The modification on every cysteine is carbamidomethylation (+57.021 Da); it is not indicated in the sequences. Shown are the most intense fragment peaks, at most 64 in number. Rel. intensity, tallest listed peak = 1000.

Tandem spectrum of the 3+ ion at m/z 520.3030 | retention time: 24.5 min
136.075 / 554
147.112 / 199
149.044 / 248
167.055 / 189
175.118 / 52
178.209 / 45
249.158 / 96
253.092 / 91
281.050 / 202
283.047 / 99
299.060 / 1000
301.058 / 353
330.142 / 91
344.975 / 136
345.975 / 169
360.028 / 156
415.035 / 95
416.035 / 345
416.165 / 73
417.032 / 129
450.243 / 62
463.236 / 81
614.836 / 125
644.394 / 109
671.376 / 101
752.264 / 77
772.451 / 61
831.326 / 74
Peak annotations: 136.08 [immonium Y], 147.11 [y1+], 614.84 [b10++], 644.39 [y6+], 671.38 [b11++], 249.16 [a2+], 772.45 [y7+]
Call: YLRKPEQLAELAK
Confidence: fairly high
Mods: none
Theoretical neutral mass: 1557.8879 Da
Explained intensity: 25%
Measured neutral mass: 1557.887 Da
Stretches of unproven order: Y1-E6, L8-E10

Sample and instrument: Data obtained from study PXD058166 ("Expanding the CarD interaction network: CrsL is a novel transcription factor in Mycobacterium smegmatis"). Biological source: Mycolicibacterium smegmatis. Recorded for this sample: material: cells; genotype: wild type (untagged); time: stationary phase (24 h); medium: Middlebrook 7H9 with 0.2% glycerol and 0.05% Tween 80; extract: anti-FLAG immunoprecipitation eluate. Digested with trypsin. The measurements used Orbitrap Fusion Lumos as the mass spectrometer and HCD for fragmentation.